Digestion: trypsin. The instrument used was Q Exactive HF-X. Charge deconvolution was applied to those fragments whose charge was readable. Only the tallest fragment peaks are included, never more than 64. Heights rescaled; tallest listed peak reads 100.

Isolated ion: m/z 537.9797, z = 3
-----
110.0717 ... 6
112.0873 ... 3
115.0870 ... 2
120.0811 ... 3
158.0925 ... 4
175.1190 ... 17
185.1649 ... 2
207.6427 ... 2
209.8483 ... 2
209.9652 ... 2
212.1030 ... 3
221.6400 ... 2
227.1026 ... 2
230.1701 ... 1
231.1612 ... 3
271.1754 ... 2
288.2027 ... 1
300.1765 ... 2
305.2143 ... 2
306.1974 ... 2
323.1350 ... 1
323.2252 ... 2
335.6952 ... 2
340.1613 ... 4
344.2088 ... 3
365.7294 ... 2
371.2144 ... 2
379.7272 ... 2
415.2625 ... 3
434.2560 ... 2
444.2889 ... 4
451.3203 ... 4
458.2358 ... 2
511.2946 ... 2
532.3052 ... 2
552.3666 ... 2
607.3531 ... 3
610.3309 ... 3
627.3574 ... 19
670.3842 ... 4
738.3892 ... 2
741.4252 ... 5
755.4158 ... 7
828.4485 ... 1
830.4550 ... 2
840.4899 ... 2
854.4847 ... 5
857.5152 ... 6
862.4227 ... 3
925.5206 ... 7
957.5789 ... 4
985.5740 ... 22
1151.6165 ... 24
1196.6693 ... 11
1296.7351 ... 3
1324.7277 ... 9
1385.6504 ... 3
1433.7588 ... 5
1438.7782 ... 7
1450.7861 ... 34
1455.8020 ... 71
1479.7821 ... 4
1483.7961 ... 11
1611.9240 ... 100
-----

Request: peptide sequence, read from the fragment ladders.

Since the precursor at m/z 537.9797 has charge 3+, its neutral mass is 1610.917 Da.

Stepping through the y ions from the C-terminus, beginning from water plus a proton (19.018):
y1 175.1190: +156.1012 = R
y2 288.2027: +113.0837 = L/I
y? 627.3574: +339.1547 = an open gap
y? 755.4158: +128.0584 = Q
y? 854.4847: +99.0689 = V
y? 925.5206: +71.0359 = A
y? 1151.6165: +226.0959 = a gap that fits E + P (order open)
Remainder from the last y ion to MH+: 460.31 = R with the terminal +304.21

For the b series, read from the N-terminus and start from a proton (1.007):
b? 857.5152: +856.5079 = an open gap
b? 985.5740: +128.0588 = Q
b? 1196.6693: +211.0953 = a gap that fits N + P (order open)
b? 1324.7277: +128.0584 = Q
End of the b ladder to MH+ - H2O: 269.19 = a gap that fits L/I + R (order open)

These steps get as far as [TMTpro]-R(226.0959 Da)AVQ(211.0953 Da)QLR, leaving the gaps open. Mass does not tell L from I, so L stands for either.

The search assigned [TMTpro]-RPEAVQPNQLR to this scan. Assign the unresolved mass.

The gap of 226.0959 is PE, calculated 226.095.
The gap of 211.0953 is PN, calculated 211.096.
Peptide mass: 1610.918 Da (calculated).

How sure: 99%
Fragment assignments: y1 at 175.12, y2 at 288.20, y5 at 627.36, y6 at 755.42, y7 at 854.48, y8 at 925.52, y10 at 1151.62, b1++ at 231.16, b3++ at 344.21, b4++ at 379.73, b5 at 857.52, b6 at 985.57, b8 at 1196.67, b9 at 1324.73, y1-NH3 at 158.09, y2-NH3 at 271.18, y5-NH3 at 610.33, y6-NH3 at 738.39, b3-NH3 at 670.38, b3-NH3++ at 335.70, b4-NH3 at 741.43, b4-NH3++ at 371.21, b5-NH3 at 840.49, a6 at 957.58, a9 at 1296.74, precursor-NH3+++ at 532.31, precursor at 1611.92, int(QPN) at 340.16, imm R-NH3 at 112.09, tag ion at 305.21